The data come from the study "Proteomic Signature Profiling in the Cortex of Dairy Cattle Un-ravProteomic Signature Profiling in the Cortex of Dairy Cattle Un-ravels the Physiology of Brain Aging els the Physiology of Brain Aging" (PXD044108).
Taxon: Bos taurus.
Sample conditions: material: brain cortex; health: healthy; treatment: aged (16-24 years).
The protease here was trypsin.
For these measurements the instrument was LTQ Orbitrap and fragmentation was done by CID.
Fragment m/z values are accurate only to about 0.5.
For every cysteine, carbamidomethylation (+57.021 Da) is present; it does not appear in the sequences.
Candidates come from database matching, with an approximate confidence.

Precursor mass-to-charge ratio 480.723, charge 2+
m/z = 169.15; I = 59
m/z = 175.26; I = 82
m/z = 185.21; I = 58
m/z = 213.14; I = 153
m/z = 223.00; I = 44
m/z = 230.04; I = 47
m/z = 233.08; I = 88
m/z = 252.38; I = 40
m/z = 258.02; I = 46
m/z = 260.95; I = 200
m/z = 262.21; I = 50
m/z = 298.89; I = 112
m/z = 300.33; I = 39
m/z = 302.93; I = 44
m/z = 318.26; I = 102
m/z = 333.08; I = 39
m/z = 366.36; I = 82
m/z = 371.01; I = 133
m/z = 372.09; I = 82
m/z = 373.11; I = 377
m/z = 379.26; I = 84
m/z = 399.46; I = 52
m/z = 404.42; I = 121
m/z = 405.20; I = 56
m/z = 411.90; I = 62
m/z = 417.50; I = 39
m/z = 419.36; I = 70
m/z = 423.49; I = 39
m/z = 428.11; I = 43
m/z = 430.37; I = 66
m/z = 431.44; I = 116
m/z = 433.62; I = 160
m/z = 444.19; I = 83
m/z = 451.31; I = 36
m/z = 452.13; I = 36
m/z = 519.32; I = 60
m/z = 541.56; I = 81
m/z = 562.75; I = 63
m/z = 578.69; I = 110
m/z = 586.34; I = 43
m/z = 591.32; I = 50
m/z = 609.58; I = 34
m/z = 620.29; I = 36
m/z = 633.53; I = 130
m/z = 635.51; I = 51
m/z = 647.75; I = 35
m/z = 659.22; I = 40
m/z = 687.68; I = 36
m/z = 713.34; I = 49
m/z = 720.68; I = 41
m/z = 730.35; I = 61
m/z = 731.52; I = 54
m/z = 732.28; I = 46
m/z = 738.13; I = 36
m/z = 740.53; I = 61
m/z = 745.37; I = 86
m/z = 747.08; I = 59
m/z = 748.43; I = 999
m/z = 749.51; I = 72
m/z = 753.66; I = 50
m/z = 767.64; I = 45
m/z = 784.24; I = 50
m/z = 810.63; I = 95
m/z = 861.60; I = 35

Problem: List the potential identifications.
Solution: VLDNDGGDR, very strong, 99%

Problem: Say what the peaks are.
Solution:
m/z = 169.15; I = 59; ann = unassigned
m/z = 175.26; I = 82; ann = y1+
m/z = 185.21; I = 58; ann = a2+
m/z = 213.14; I = 153; ann = b2+
m/z = 223.00; I = 44; ann = unassigned
m/z = 230.04; I = 47; ann = unassigned
m/z = 233.08; I = 88; ann = unassigned
m/z = 252.38; I = 40; ann = unassigned
m/z = 258.02; I = 46; ann = unassigned
m/z = 260.95; I = 200; ann = unassigned
m/z = 262.21; I = 50; ann = unassigned
m/z = 298.89; I = 112; ann = unassigned
m/z = 300.33; I = 39; ann = a3+
m/z = 302.93; I = 44; ann = unassigned
m/z = 318.26; I = 102; ann = unassigned
m/z = 333.08; I = 39; ann = unassigned
m/z = 366.36; I = 82; ann = unassigned
m/z = 371.01; I = 133; ann = unassigned
m/z = 372.09; I = 82; ann = unassigned
m/z = 373.11; I = 377; ann = unassigned
m/z = 379.26; I = 84; ann = unassigned
m/z = 399.46; I = 52; ann = unassigned
m/z = 404.42; I = 121; ann = y4+
m/z = 405.20; I = 56; ann = unassigned
m/z = 411.90; I = 62; ann = unassigned
m/z = 417.50; I = 39; ann = unassigned
m/z = 419.36; I = 70; ann = unassigned
m/z = 423.49; I = 39; ann = unassigned
m/z = 428.11; I = 43; ann = unassigned
m/z = 430.37; I = 66; ann = unassigned
m/z = 431.44; I = 116; ann = y8++
m/z = 433.62; I = 160; ann = unassigned
m/z = 444.19; I = 83; ann = unassigned
m/z = 451.31; I = 36; ann = unassigned
m/z = 452.13; I = 36; ann = unassigned
m/z = 519.32; I = 60; ann = y5+
m/z = 541.56; I = 81; ann = unassigned
m/z = 562.75; I = 63; ann = unassigned
m/z = 578.69; I = 110; ann = unassigned
m/z = 586.34; I = 43; ann = unassigned
m/z = 591.32; I = 50; ann = unassigned
m/z = 609.58; I = 34; ann = unassigned
m/z = 620.29; I = 36; ann = unassigned
m/z = 633.53; I = 130; ann = y6+
m/z = 635.51; I = 51; ann = unassigned
m/z = 647.75; I = 35; ann = unassigned
m/z = 659.22; I = 40; ann = unassigned
m/z = 687.68; I = 36; ann = unassigned
m/z = 713.34; I = 49; ann = unassigned
m/z = 720.68; I = 41; ann = unassigned
m/z = 730.35; I = 61; ann = y7-H2O+
m/z = 731.52; I = 54; ann = unassigned
m/z = 732.28; I = 46; ann = unassigned
m/z = 738.13; I = 36; ann = unassigned
m/z = 740.53; I = 61; ann = unassigned
m/z = 745.37; I = 86; ann = unassigned
m/z = 747.08; I = 59; ann = unassigned
m/z = 748.43; I = 999; ann = y7+
m/z = 749.51; I = 72; ann = y7+ iso1
m/z = 753.66; I = 50; ann = unassigned
m/z = 767.64; I = 45; ann = unassigned
m/z = 784.24; I = 50; ann = unassigned
m/z = 810.63; I = 95; ann = unassigned
m/z = 861.60; I = 35; ann = y8+